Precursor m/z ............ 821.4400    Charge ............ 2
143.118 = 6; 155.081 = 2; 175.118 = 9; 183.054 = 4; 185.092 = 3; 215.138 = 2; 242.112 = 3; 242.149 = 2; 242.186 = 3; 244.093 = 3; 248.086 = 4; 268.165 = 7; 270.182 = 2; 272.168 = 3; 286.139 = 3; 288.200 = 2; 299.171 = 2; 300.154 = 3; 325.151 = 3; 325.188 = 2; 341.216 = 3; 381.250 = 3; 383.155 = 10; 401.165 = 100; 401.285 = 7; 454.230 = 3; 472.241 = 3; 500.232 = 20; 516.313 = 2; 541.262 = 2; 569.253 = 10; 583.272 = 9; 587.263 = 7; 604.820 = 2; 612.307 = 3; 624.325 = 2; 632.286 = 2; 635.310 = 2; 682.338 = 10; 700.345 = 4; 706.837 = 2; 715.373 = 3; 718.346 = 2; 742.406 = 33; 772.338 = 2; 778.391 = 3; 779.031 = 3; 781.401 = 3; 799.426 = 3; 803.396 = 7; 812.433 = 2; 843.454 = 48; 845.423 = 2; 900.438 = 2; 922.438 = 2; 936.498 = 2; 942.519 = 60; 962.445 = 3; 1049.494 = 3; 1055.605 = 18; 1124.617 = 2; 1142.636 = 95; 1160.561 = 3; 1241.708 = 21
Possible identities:
1) (ac)-DDKVSIVTPEDILR [98%]
Mods: acetylation on the N-terminus | Cleavages seen: 10 of 13 | Protein: Ubiquitin carboxyl-terminal hydrolase 14 (USP14, P54578) | Taxon: Homo sapiens | Precursor neutral mass: 1640.865 Da | Residues whose order the peaks leave open: D1-K3, P9-E10
Labelled peaks: y1 (175.118) | y2 (288.200) | b3-H2O (383.155) | b3 (401.165) | y3 (401.285) | a4 (472.241) | b4 (500.232) | y4 (516.313) | b5-H2O (569.253) | b5 (587.263) | b6-H2O (682.338) | b6 (700.345) | y6 (742.406) | b7-H2O (781.401) | p-H2O++ (812.433) | y7 (843.454) | y8 (942.519) | y9 (1055.605) | y10-H2O (1124.617) | y10 (1142.636) | y11 (1241.708)

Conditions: The sample was prepared from Homo sapiens. Experimental condition: run type: fraction series; strain: Jurkat; material: cell lysate; extract: ubiquitinated peptides (COFRADIC enrichment); method: Q Exactive. Fragmentation by HCD.